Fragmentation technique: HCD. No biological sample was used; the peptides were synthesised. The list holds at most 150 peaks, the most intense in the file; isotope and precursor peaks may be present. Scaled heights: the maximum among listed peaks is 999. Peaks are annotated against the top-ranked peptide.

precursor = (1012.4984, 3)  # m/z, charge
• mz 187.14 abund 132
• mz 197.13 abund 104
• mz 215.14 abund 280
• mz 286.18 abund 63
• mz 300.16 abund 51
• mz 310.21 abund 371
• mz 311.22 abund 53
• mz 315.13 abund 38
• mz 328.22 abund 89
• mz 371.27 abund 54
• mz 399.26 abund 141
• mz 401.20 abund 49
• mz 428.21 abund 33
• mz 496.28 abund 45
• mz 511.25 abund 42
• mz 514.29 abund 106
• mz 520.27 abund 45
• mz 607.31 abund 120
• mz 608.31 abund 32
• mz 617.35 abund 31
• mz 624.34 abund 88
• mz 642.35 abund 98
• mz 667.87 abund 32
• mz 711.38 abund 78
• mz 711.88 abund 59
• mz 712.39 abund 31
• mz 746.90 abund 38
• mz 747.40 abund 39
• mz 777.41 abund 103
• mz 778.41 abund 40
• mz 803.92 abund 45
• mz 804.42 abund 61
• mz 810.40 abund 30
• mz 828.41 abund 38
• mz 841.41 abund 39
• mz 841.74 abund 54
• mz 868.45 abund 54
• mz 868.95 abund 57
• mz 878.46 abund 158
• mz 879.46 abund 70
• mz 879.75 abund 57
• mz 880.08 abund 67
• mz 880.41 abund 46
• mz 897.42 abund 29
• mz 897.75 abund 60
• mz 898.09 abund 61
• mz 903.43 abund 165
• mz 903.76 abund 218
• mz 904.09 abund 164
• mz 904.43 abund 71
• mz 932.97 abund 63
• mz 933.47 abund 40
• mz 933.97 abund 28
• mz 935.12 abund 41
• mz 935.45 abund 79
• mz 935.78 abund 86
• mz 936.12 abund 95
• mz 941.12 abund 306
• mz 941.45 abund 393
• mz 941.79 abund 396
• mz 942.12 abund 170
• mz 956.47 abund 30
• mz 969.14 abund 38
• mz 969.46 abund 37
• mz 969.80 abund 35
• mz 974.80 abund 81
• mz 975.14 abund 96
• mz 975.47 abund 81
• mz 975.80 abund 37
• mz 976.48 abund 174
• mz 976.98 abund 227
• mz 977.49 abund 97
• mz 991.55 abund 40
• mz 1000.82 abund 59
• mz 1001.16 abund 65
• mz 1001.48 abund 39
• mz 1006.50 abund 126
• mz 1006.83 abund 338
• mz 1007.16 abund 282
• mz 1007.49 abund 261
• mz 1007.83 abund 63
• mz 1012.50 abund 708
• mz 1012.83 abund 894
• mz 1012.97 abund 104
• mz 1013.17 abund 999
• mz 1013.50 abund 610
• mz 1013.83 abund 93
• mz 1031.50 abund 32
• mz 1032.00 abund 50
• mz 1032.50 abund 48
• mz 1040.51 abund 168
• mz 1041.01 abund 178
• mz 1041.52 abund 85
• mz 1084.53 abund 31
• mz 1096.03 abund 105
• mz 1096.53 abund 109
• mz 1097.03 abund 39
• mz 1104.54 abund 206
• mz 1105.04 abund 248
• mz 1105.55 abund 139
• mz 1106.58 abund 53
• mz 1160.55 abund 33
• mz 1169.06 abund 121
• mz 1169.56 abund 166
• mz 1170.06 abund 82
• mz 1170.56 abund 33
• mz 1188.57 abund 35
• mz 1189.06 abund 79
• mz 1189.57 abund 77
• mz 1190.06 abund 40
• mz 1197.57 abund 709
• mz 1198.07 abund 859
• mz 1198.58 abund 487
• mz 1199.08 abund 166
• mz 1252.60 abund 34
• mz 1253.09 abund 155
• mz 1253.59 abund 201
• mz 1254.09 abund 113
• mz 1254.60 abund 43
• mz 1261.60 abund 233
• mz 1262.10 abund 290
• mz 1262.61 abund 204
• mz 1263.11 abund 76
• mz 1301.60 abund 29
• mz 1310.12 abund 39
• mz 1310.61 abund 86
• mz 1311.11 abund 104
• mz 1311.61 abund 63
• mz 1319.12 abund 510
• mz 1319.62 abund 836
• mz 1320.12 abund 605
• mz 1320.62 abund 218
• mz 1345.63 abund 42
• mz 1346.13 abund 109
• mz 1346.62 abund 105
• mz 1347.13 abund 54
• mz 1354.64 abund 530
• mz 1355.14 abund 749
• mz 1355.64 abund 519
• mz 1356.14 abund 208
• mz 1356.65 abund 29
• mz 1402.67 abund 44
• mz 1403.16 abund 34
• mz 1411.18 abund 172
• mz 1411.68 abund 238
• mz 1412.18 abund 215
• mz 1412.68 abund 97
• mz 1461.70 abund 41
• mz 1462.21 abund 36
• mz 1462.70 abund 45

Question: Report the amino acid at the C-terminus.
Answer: It is lysine (K).

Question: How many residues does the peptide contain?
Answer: Residue count: 29.

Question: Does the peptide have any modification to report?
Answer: No, there is none to report.

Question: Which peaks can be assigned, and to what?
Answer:
mz,ion
1013.17,prec 3+ 13C2
1012.83,prec 3+ 13C
1198.07,y23 2+ 13C
1319.62,y25 2+ 13C
1355.14,y26 2+ 13C
1197.57,y23 2+
1012.50,prec 3+
1013.50,prec 3+ 13C3
1320.12,y25 2+ 13C2
1354.64,y26 2+
1355.64,y26 2+ 13C2
1319.12,y25 2+
1198.58,y23 2+ 13C2
941.79,y27 3+ 13C2
941.45,y27 3+ 13C
310.21,b3-H2O
1006.83,prec-NH3 3+
941.12,y27 3+
1262.10,y24 2+ 13C
1007.16,prec-NH3 3+ 13C
215.14,b2
1007.49,prec-NH3 3+ 13C2
1105.04,y21 2+ 13C
1411.68,y27 2+ 13C
1261.60,y24 2+
976.98,y19 2+ 13C
903.76,y26 3+ 13C
1320.62,y25 2+ 13C3
1412.18,y27 2+ 13C2
1356.14,y26 2+ 13C3
1104.54,y21 2+
1262.61,y24 2+ 13C2
1253.59,y24-NH3 2+ 13C
1041.01,y20 2+ 13C
976.48,y19 2+
1411.18,y27 2+
942.12,y27 3+ 13C3
1040.51,y20 2+
1199.08,y23 2+ 13C3
1169.56,y22 2+ 13C
903.43,y26 3+
904.09,y26 3+ 13C2
878.46,y9
1253.09,y24-NH3 2+
399.26,b4
1105.55,y21 2+ 13C2
187.14,a2
1006.50,prec-H2O 3+
1169.06,y22 2+
607.31,y6
1254.09,y24-NH3 2+ 13C2
1346.13,y26-NH3 2+
1096.53,y21-NH3 2+ 13C
514.29,b5
1346.62,y26-NH3 2+ 13C
1096.03,y21-NH3 2+
197.13,b2-H2O
1311.11,y25-NH3 2+ 13C
777.41,y8
642.35,b6
1412.68,y27 2+ 13C3
977.49,y19 2+ 13C2
975.14,y28 3+ 13C
328.22,b3
624.34,b6-H2O
1310.61,y25-NH3 2+
1041.52,y20 2+ 13C2
1170.06,y22 2+ 13C2
974.80,y28 3+
975.47,y28 3+ 13C2
1189.06,y23-NH3 2+
711.38,y14 2+
1189.57,y23-NH3 2+ 13C
1263.11,y24 2+ 13C3
904.43,y26 3+ 13C3
879.46,y9 13C
932.97,y18 2+
1007.83,prec-NH3 3+ 13C3
1311.61,y25-NH3 2+ 13C2
286.18,TIA internal
804.42,y16 2+ 13C
711.88,y14 2+ 13C
868.95,y17 2+ 13C
868.45,y17 2+
1347.13,y26-NH3 2+ 13C2
371.27,a4
311.22,b3-H2O 13C
300.16,IAD internal
1032.00,y20-NH3 2+
401.20,TIAD internal
1032.50,y20-NH3 2+ 13C
803.92,y16 2+
1462.70,y28 2+ 13C2
496.28,y10 2+
520.27,y5
1402.67,y27-NH3 2+
1254.60,y24-NH3 2+ 13C3
1345.63,y26-H2O 2+
1461.70,y28 2+
1190.06,y23-NH3 2+ 13C2
933.47,y18 2+ 13C
778.41,y8 13C
991.55,y10
747.40,y15 2+ 13C
1097.03,y21-NH3 2+ 13C2
1310.12,y25-H2O 2+
746.90,y15 2+
315.13,ADQ internal
828.41,b8
975.80,y28 3+ 13C3
1462.21,y28 2+ 13C
1188.57,y23-H2O 2+
1252.60,y24-H2O 2+
1403.16,y27-NH3 2+ 13C
1160.55,y22-NH3 2+
1170.56,y22 2+ 13C3
428.21,IADQ internal
608.31,y6 13C
667.87,y13 2+
1031.50,y20-H2O 2+
712.39,y14 2+ 13C2
617.35,y12 2+
1084.53,b10
810.40,b8-H2O
956.47,b9
933.97,y18 2+ 13C2

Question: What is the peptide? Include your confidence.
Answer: ITIADQGEQQSEENASTKNLTGLSSGTQK, probability 99%